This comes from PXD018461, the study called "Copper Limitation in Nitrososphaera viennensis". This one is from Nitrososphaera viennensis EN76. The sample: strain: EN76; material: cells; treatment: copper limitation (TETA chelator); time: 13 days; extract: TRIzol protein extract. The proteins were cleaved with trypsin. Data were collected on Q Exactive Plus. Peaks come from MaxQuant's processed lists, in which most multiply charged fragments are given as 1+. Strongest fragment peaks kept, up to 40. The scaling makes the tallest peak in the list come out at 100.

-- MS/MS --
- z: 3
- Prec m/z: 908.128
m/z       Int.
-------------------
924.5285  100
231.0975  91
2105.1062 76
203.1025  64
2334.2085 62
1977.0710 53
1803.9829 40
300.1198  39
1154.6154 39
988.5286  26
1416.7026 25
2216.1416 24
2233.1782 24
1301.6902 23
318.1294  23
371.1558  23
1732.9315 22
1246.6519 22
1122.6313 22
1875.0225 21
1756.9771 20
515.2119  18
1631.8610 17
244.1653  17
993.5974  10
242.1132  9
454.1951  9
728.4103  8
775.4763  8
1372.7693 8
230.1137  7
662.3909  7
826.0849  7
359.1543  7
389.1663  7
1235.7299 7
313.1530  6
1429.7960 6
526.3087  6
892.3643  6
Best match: TESATQETAATTTGHLEAFLYRVPK
Chance of being right: 99%
Lower-ranked matches: none close
PTMs: none
Theoretical neutral mass: 2721.3610 Da
Intensity explained: 67%
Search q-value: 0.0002
From protein: DUF1428 domain-containing protein (NVIE_014490, A0A060HK66)
Residues: 7-31
Taxon: Nitrososphaera viennensis
Residues whose order the peaks leave open: T1-E2, A18-F19, Y21-V23, P24-K25
Peak labels: a2+ = 203.1025; int(TQ) = 230.1137; b2+ = 231.0975; y2+ = 244.1653; b3-H2O+ = 300.1198; b3+ = 318.1294; int(TQE) = 359.1543; b4-H2O+ = 371.1558; b4+ = 389.1663; y5+ = 662.3909; y6+ = 775.4763; y18++ = 988.5286; y8+ = 993.5974; y9+ = 1122.6313; y10+ = 1235.7299; y23++ = 1246.6519; y11+ = 1372.7693; y12+ = 1429.7960; y14+ = 1631.8610; y15+ = 1732.9315; y16+ = 1803.9829; y17+ = 1875.0225; y19+ = 2105.1062; y20-NH3+ = 2216.1416; y20+ = 2233.1782; y21+ = 2334.2085